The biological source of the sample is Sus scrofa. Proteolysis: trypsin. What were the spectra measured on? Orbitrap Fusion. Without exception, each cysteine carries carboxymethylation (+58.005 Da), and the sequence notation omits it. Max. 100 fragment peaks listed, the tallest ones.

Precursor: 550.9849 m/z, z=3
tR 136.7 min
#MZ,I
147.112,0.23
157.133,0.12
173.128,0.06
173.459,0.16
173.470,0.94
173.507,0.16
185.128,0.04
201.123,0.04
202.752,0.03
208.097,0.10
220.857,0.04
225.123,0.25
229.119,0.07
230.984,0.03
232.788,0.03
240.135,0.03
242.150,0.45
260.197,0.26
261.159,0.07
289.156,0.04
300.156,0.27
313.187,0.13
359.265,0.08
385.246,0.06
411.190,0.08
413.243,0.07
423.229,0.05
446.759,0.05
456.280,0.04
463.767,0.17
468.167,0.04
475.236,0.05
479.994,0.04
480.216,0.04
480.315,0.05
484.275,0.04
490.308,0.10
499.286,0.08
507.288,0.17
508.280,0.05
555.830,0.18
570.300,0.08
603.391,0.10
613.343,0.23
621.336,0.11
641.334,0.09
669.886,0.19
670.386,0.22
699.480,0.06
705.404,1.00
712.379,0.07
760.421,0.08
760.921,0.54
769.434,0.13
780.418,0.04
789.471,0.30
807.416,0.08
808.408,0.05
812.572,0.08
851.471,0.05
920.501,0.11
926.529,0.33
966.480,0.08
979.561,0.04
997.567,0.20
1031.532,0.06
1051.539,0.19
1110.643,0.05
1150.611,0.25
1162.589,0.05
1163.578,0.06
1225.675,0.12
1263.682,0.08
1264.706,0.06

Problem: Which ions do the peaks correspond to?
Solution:
* 147.11 = y1 +K
* 260.20 = y2 +L
* 359.27 = y3 +V
* 490.31 = y4 +M
* 603.39 = y5 +L
* 789.47 = y6 +W
* 926.53 = y7 +H
* 463.77 = y7++
* 997.57 = y8 +A
* 499.29 = y8++
* 1110.64 = y9 +L
* 555.83 = y9++
* 1225.68 = y10 +D
* 613.34 = y10++
* 669.89 = y11++ +L
* 705.40 = y12++ +A
* 769.43 = y13++ +Q
* 242.15 = b2 +LQ
* 313.19 = b3 +A
* 760.42 = y13-H2O++
* 760.92 = y13-NH3++
* 225.12 = b2-NH3
* 423.23 = b8-NH3++
* 1031.53 = b9-NH3
* 157.13 = internal-AL-CO
* 185.13 = internal-AL
* 201.12 = internal-LD-CO
* 229.12 = internal-LD
* 300.16 = internal-ALD
* 413.24 = internal-ALDL
* 670.39 = y11++ isotope

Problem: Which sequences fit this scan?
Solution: LQALDLAHWLMVLK
Match probability: 0.99

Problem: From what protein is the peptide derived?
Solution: Calcium-transporting ATPase (ATP2A1, A0A8D1AY45), residues 958 to 971 (other genes whose proteins hold it: 4).